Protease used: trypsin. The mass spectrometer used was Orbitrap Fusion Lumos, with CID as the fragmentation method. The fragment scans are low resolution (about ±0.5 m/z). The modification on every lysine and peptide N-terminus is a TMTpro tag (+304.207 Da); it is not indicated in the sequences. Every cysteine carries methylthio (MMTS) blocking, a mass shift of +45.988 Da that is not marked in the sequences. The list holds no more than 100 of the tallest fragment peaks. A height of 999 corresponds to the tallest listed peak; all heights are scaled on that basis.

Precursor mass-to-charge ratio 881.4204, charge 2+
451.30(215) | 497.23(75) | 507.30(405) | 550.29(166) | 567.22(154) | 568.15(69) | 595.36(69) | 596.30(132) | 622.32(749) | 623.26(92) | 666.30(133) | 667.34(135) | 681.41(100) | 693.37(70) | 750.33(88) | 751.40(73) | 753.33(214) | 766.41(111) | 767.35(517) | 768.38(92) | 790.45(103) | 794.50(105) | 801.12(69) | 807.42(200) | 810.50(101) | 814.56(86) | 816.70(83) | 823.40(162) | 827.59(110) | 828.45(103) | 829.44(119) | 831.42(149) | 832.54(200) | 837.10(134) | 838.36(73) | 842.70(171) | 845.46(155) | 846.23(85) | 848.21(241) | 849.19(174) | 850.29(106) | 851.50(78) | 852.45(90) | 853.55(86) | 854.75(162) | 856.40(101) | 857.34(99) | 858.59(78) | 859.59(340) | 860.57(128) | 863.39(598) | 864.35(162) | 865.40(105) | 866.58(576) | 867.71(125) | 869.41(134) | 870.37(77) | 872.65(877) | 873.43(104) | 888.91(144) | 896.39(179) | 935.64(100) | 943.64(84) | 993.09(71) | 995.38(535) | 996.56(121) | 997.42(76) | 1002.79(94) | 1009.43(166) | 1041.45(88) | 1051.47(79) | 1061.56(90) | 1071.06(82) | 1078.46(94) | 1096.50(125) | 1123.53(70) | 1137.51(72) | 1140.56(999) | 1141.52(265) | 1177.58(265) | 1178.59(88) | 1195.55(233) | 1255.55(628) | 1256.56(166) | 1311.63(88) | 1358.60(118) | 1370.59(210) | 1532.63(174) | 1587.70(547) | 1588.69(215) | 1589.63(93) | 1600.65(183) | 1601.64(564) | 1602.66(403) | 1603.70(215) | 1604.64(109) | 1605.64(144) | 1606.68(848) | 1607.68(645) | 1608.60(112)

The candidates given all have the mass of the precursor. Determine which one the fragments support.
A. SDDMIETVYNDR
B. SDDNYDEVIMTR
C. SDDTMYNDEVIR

A, that is, SDDMIETVYNDR. Count the b and y ions that match: 17 for A, 7 for B and 7 for C.

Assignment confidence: 0.99
Annotation:
507.30  b2
567.22  y4
568.15  y4 13C
622.32  b3
623.26  b3 13C
666.30  y5
750.33  y6-NH3
753.33  b4
767.35  y6
768.38  y6 13C
838.36  a5
866.58  b5
867.71  b5 13C
872.65  p-H2O^2
896.39  y7
995.38  b6
996.56  b6 13C
1009.43  y8
1078.46  b7-H2O
1096.50  b7
1123.53  y9-NH3
1140.56  y9
1141.52  y9 13C
1177.58  b8-H2O
1178.59  b8-H2O 13C
1195.55  b8
1255.55  y10
1256.56  y10 13C
1358.60  b9
1370.59  y11
1587.70  b11
1588.69  b11 13C